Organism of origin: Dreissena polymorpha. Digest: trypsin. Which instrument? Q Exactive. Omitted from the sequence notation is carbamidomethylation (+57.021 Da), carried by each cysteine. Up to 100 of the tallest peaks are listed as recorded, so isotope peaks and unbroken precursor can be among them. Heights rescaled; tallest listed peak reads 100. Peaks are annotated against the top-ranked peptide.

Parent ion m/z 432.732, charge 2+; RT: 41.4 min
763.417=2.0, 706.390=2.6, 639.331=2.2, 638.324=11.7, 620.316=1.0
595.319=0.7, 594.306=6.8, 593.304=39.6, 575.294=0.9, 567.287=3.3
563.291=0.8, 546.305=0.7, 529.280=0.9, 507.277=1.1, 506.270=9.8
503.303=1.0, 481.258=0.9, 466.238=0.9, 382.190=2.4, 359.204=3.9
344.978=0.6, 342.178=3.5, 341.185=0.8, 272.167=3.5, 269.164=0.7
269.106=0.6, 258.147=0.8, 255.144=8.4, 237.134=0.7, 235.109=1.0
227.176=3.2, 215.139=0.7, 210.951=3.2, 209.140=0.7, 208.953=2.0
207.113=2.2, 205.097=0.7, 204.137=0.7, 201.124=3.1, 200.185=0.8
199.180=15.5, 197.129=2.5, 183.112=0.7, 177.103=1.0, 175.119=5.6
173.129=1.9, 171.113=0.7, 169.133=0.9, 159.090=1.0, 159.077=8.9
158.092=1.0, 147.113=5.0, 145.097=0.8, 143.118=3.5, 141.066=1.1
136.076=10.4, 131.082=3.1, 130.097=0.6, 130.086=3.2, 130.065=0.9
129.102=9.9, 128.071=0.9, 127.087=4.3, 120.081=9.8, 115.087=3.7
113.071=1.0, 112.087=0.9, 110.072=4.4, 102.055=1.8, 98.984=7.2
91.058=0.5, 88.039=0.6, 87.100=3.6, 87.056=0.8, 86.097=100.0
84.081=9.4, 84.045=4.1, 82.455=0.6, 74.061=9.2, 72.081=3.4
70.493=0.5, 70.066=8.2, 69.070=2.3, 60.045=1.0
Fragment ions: 175.119 -> y1 +R, 272.167 -> y2 +P, 359.204 -> y3 +S, 706.390 -> y6 +ISF, 763.417 -> y7 +G, 159.077 -> b2 +TG, 506.270 -> b5 +ISF, 593.304 -> b6 +S, 158.092 -> y1-NH3, 255.144 -> y2-NH3, 342.178 -> y3-NH3, 141.066 -> b2-H2O, 341.185 -> b4-H2O, 575.294 -> b6-H2O, 74.061 -> a1, 131.082 -> a2, 143.118 -> internal GI-CO, 171.113 -> internal GI, 173.129 -> internal IS-CO, 183.112 -> internal IS-H2O, 201.124 -> internal IS, 207.113 -> internal SF-CO, 235.109 -> internal SF, 258.147 -> internal GIS, 60.045 -> Imm-S, 70.066 -> Imm-P, 86.097 -> Imm-L/I, 112.087 -> Imm-R-NH3, 120.081 -> Imm-F, 87.100 -> Imm-L/I 13C, 507.277 -> b5 13C, 594.306 -> b6 13C
Interpretation: TGISFSPR
Estimated probability: 0.99
Modified residues: none; Calculated mass: 863.4501 Da; Intensity explained: 64%; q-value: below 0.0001; Stretches of unproven order: I3-F5